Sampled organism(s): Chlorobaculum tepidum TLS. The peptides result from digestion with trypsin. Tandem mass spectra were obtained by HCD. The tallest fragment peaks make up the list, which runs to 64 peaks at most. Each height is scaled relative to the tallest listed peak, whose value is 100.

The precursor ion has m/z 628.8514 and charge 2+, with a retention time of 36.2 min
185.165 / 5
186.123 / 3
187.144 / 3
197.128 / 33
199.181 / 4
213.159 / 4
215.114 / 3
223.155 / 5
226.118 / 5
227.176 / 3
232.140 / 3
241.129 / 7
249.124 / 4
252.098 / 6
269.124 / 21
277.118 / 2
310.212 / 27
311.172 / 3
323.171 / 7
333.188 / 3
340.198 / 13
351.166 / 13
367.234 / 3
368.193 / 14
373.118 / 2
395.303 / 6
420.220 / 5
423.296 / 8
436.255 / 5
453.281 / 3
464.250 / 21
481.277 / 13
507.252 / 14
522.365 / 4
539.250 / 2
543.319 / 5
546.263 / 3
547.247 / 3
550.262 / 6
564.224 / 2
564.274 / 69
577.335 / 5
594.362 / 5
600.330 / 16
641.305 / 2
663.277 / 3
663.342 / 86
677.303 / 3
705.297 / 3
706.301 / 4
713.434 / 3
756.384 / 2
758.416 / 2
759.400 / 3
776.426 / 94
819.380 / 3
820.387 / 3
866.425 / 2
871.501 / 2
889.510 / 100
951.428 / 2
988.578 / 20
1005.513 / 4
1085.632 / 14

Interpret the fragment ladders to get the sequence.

The 2+ precursor at m/z 628.8514 corresponds to a neutral mass of 1255.688 Da.

y series read C-terminus first; origin at water plus a proton (19.018):
y2 232.140: +213.122 = a gap that could be G + R, or N + V
y3 333.188: +101.048 = T
y4 420.220: +87.032 = S
y5 507.252: +87.032 = S
y6 564.274: +57.022 = G
y7 663.342: +99.068 = V
y8 776.426: +113.084 = L/I
y9 889.510: +113.084 = L/I
y10 988.578: +99.068 = V
y11 1085.632: +97.054 = P
From the last y ion to the intact peptide (MH+): 171.06 = a gap that could be G + N

In the b series, reading runs from the N-terminus and begins at a proton (1.007):
b 269.124: +268.117 = a gap that could be H + M
b 368.193: +99.069 = V
b 481.277: +113.084 = L/I
b 594.362: +113.085 = L/I

Together the steps give [171.06]PVLLVGSST[213.122], with each open stretch written as its mass. Leu and Ile weigh the same, so both are written L.

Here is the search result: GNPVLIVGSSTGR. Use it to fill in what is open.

Gap 171.06 -> GN (171.064)
Gap 213.122 -> GR (213.123)
Its calculated mass is 1255.688 Da, and the precursor gives 1255.688.

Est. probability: 99%
Identified fragments: 232.14 y2+ | 333.19 y3+ | 420.22 y4+ | 507.25 y5+ | 564.27 y6+ | 663.34 y7+ | 776.43 y8+ | 889.51 y9+ | 988.58 y10+ | 1085.63 y11+ | 543.32 y11++ | 269.12 b3+ | 368.19 b4+ | 481.28 b5+ | 594.36 b6+ | 215.11 y2-NH3+ | 546.26 y6-H2O+ | 547.25 y6-NH3+ | 323.17 y7-H2O++ | 758.42 y8-H2O+ | 759.40 y8-NH3+ | 871.50 y9-H2O+ | 436.26 y9-H2O++ | 252.10 b3-NH3+ | 351.17 b4-NH3+ | 464.25 b5-NH3+ | 577.34 b6-NH3+ | 241.13 a3+ | 340.20 a4+ | 453.28 a5+ | 185.17 int VL-CO | 197.13 int PV | 199.18 int LI-CO | 213.16 int VL | 227.18 int LI | 310.21 int PVL | 311.17 int NPV | 423.30 int PVLI | 522.37 int PVLIV